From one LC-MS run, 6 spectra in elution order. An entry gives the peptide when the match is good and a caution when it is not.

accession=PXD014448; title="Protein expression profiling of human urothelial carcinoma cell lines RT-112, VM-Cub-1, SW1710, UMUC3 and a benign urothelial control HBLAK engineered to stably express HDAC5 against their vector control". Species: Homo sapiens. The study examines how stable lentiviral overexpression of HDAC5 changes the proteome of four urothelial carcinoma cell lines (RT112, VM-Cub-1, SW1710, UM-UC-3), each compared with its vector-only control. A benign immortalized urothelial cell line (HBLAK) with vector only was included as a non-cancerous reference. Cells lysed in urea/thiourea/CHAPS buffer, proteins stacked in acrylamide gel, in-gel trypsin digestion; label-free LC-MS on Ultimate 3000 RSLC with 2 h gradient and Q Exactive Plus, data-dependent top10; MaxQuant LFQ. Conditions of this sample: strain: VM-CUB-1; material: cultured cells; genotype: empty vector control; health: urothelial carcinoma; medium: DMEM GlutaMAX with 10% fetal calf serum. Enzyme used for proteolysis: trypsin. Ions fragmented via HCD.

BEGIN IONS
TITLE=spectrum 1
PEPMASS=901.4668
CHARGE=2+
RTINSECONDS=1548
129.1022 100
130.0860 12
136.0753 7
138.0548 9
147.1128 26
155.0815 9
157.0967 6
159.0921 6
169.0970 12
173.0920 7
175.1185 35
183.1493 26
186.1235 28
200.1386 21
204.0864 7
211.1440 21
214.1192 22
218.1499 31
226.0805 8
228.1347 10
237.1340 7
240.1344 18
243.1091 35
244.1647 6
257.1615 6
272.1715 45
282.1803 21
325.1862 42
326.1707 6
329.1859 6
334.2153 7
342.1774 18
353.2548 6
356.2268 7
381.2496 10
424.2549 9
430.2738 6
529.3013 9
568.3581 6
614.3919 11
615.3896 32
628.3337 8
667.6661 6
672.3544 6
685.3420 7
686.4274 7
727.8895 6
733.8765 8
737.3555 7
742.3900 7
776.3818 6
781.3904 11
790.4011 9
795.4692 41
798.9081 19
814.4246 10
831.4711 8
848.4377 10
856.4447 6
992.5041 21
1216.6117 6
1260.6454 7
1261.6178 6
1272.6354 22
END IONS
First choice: KAGVGQSWKENSPLNVS picked at isotope +1
Posterior probability: 99%
Explained intensity: 17%; Bonds covered: 10 of 16; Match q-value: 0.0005
Assigned peaks: 529.3013 y5, 1260.6454 y11, 200.1386 b2, 257.1615 b3, 356.2268 b4, 628.3337 b7, 814.4246 b8, 1272.6354 b12, 685.3420 b13^2, 798.9081 b15^2, 848.4377 b16^2, 240.1344 b3-NH3, 790.4011 b15-NH3^2, 159.0921 W immonium

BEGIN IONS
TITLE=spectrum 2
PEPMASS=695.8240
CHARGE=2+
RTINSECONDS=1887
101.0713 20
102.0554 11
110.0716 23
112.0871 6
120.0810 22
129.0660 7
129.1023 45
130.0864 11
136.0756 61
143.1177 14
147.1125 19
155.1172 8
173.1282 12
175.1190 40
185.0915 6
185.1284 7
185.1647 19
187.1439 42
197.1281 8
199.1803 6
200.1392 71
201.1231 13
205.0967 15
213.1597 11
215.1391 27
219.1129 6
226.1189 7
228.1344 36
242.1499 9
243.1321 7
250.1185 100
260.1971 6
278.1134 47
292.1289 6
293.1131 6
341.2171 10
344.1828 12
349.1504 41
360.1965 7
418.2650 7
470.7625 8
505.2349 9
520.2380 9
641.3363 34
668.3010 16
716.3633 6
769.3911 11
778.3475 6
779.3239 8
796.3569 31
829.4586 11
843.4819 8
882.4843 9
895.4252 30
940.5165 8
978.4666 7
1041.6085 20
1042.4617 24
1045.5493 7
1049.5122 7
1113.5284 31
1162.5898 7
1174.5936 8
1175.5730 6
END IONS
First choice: [Carbamidomethyl]-GYAFVQYSNER
Posterior probability: 70%
Assigned peaks: 175.1190 y1, 505.2349 y4, 668.3010 y5, 796.3569 y6, 895.4252 y7, 1113.5284 y9, 278.1134 b2, 349.1504 b3, 778.3475 y6-H2O, 779.3239 y6-NH3, 250.1185 a2, 101.0713 Q immonium, 102.0554 E immonium, 112.0871 R-NH3 immonium, 120.0810 F immonium, 136.0756 Y immonium

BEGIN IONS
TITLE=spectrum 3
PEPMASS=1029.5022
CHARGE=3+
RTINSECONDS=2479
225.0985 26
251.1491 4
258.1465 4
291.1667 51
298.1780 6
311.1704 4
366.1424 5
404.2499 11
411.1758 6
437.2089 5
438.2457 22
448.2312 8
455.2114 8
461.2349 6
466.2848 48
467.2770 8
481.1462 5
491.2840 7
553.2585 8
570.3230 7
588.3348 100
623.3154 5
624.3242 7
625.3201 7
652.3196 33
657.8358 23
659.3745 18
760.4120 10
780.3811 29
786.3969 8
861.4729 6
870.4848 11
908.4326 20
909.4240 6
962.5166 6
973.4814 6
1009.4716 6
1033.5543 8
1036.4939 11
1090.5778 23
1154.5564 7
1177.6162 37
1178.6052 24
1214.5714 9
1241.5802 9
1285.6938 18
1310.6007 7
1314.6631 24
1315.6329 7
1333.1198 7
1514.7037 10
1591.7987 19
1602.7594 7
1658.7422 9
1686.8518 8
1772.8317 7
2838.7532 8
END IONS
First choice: AAVSHWQQQSYLDSGIHSGATTTAPSLSGK picked at isotope +1
Posterior probability: 85%
Explained intensity: 68%; Bonds covered: 19 of 29
Assigned peaks: 291.1667 y3, 404.2499 y4, 491.2840 y5, 588.3348 y6, 659.3745 y7, 760.4120 y8, 861.4729 y9, 962.5166 y10, 1033.5543 y11, 1090.5778 y12, 1177.6162 y13, 1314.6631 y14, 657.8358 y14^2, 786.3969 y17^2, 1686.8518 y18, 652.3196 b6, 780.3811 b7, 908.4326 b8, 1036.4939 b9, 1514.7037 b13, 1658.7422 b15, 570.3230 y6-H2O, 973.4814 y20-NH3^2, 311.1704 b4-H2O, 448.2312 b5-H2O, 553.2585 b10-H2O^2, 1154.5564 b22-H2O^2, 1333.1198 b26-NH3^2, 624.3242 a6, 225.0985 int(SH), 251.1491 int(IH), 258.1465 int(AVS), 298.1780 int(PSL), 411.1758 int(SHW)

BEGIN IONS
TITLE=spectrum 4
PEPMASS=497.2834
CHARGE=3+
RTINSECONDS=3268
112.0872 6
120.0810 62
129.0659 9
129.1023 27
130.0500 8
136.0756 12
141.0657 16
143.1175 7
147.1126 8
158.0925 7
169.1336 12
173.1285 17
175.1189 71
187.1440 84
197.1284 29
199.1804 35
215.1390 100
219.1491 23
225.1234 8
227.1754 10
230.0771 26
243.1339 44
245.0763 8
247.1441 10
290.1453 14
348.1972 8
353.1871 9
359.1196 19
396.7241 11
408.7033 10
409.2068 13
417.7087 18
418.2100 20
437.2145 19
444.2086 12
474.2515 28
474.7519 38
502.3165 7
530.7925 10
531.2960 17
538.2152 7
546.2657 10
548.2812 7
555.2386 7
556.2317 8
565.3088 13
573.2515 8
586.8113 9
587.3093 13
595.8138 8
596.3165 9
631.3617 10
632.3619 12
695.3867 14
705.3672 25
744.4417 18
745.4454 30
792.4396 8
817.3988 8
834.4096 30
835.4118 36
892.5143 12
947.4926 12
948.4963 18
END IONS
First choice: no confident match

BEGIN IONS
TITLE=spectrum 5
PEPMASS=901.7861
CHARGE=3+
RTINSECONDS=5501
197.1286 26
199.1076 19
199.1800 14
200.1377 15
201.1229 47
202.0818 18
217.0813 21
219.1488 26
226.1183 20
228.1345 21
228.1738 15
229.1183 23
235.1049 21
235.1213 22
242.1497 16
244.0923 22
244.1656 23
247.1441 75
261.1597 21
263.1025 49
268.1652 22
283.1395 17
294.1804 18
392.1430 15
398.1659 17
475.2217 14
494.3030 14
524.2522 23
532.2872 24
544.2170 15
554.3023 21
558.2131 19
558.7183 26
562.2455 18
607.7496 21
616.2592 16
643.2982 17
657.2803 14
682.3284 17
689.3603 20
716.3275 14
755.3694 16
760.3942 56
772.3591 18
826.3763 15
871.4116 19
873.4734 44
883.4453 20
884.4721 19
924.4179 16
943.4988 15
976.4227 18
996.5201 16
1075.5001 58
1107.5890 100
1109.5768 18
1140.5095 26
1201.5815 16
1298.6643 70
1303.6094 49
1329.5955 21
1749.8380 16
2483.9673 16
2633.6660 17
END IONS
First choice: TC[Carbamidomethyl]EEH[Carbamidomethyl]QLC[Carbamidomethyl]VVAVLPHILDTGAAGR
Posterior probability: 20%
Not ruled out: [Carbamidomethyl]-TC[Carbamidomethyl]EEHQLC[Carbamidomethyl]VVAVLPHILDTGAAGR 10%
Assigned peaks under the best match: 532.2872 y6, 760.3942 y8, 873.4734 y9, 1107.5890 y11, 554.3023 y11^2, 558.2131 b8^2, 607.7496 b9^2, 657.2803 b10^2, 558.7183 b8^2 M+1

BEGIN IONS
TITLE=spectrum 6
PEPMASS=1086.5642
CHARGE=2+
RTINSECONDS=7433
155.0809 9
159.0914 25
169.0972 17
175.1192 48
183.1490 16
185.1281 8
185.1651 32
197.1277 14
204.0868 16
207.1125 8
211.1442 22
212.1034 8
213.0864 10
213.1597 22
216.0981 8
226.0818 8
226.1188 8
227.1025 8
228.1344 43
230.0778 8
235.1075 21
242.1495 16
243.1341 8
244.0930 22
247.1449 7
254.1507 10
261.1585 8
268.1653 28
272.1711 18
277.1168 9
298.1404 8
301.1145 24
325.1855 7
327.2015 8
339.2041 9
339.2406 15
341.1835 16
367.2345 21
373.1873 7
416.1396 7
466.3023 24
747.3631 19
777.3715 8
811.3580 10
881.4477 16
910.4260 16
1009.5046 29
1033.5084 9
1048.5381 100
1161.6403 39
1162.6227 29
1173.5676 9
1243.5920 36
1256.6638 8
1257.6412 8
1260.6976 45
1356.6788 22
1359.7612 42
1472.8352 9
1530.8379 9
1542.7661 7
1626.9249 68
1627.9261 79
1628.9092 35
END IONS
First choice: AGGDQDPGLVVIPFQFAWPR picked at isotope +2
Posterior probability: 90%
Explained intensity: 51%; Bonds covered: 9 of 19; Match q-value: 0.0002
Assigned peaks: 175.1192 y1, 272.1711 y2, 1048.5381 y8, 1161.6403 y9, 1260.6976 y10, 1359.7612 y11, 1472.8352 y12, 1626.9249 y14, 301.1145 b4, 811.3580 b9, 910.4260 b10, 1009.5046 b11, 230.0778 int(GGD), 268.1653 int(PGL), 367.2345 int(PGLV), 373.1873 int(PFQ), 416.1396 int(GDQD), 466.3023 int(PGLVV), 777.3715 int(PFQFAW), 159.0914 W immonium, 1627.9261 y14 M+1